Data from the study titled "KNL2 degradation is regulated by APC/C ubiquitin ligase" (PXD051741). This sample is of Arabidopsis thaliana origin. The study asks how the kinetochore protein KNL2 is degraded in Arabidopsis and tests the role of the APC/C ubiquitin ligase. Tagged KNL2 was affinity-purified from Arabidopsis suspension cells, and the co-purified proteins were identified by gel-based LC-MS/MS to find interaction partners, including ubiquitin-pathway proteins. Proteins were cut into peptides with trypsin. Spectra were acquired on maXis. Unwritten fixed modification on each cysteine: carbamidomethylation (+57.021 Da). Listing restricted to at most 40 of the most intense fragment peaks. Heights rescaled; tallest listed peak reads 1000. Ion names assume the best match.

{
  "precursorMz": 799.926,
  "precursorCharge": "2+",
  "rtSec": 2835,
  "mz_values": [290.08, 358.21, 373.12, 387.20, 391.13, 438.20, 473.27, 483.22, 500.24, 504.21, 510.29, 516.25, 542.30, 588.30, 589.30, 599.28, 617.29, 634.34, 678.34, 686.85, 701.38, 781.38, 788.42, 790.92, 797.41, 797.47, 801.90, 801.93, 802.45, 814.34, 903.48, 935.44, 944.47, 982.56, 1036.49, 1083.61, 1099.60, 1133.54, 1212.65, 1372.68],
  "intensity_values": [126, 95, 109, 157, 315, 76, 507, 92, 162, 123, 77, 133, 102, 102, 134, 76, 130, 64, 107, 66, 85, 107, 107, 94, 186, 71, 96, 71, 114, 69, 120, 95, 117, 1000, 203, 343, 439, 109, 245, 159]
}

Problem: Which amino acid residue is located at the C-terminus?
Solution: Lysine, K.

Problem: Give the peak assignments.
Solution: 290.08 = int CE | 358.21 = y4-H2O | 373.12 = int CET-H2O | 387.20 = b3 | 391.13 = int CET | 473.27 = y5 | 504.21 = int ICET | 510.29 = int PALLD | 516.25 = b4 | 542.30 = y11++ | 588.30 = y6 | 589.30 = a5 | 599.28 = b5-H2O | 617.29 = b5 | 678.34 = y13-NH3++ | 686.85 = y13++ | 701.38 = y7 | 790.92 = p-H2O++ | 982.56 = y10 | 1083.61 = y11 | 1212.65 = y12 | 1372.68 = y13

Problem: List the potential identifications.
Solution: LICETPALLDPSAAK (99%)

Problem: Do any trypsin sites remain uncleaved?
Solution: No.

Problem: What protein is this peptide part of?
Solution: Exportin-2 (CAS, Q9ZPY7), residues 851 to 865 (not unique: other genes encoding it, 1).

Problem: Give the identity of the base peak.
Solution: The peak at m/z 982.56 comes from y10, that is, the last 10 residues (PALLDPSAAK), charge 1+.

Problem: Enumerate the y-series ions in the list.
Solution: y5, y6, y7, y10, y11, y12 and y13.